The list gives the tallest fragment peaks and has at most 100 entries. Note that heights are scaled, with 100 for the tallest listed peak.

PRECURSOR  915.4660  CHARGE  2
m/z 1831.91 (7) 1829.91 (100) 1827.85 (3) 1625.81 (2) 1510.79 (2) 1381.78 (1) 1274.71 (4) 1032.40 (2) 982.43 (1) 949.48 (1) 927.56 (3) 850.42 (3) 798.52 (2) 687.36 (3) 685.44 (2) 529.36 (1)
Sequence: GFDEYM[+31.9898]KELGVGIALR, 0.40; else none of these, 0.60
Fragment assignments: p = 1829.91 | y9 = 927.56 | y14 = 1625.81 | y13 = 1510.79 | b8 = 1032.40 | y7 = 685.44 | y8 = 798.52 | y12 = 1381.78

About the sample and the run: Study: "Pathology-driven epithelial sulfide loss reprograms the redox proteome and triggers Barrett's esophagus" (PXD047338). Sample: Homo sapiens. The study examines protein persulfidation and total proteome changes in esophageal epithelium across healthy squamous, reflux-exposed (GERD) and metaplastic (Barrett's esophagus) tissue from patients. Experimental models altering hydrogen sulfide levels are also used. The enzyme used for digestion was trypsin. Analysis was carried out on timsTOF Pro 2.